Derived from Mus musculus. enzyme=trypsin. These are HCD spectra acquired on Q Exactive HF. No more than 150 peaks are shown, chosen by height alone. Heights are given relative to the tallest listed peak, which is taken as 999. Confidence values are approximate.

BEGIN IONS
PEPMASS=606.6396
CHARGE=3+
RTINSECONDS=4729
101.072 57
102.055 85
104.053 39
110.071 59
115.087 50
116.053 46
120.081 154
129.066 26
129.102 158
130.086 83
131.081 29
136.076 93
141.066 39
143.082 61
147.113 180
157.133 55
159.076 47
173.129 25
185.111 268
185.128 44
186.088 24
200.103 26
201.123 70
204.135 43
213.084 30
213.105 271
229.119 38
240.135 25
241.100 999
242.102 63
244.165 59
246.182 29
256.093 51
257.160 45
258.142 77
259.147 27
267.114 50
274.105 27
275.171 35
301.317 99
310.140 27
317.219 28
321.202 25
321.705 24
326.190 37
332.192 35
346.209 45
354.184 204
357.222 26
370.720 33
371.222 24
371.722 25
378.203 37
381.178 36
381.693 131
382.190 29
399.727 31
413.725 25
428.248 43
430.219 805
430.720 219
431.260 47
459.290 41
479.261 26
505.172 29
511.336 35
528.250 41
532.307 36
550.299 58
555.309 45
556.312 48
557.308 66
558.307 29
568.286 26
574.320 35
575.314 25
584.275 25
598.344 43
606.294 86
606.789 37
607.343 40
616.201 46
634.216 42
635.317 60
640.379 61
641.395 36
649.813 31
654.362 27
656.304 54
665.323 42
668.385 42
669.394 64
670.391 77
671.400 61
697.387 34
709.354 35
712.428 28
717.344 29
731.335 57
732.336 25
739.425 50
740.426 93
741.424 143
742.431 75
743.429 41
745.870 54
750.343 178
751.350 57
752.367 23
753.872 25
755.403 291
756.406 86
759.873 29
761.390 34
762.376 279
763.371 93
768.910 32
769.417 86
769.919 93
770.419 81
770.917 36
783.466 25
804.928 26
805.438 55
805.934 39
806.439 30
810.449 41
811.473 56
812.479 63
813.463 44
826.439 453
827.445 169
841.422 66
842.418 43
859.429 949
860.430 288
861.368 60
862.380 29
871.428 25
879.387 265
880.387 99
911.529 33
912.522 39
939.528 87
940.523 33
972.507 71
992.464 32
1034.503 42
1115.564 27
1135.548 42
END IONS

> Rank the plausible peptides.
  LRQLEDAIEDCTNAVK (confident)

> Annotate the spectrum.
imm(Q) at 101.072 | imm(E) at 102.055 | y1-H2O at 129.102 | y1-NH3 at 130.086 | y1 at 147.113 | y2 at 246.182 | y5-NH3++ at 258.142 | y3 at 317.219 | b6++ at 378.203 | b7++ at 413.725 | y4 at 431.260 | b4 at 511.336 | y5 at 532.307 | y6 at 635.317 | b5 at 640.379 | y7 at 750.343 | y7 isotope at 751.350 | b6 at 755.403 | b6 isotope at 756.406 | b7 at 826.439 | b7 isotope at 827.445 | y8-H2O at 861.368 | y8 at 879.387 | y8 isotope at 880.387 | a8 at 911.529 | b8 at 939.528 | b8 isotope at 940.523 | y9 at 992.464

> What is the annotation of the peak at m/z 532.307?
m/z 532.307, ion y5, the last 5 residues (TNAVK), charge 1+.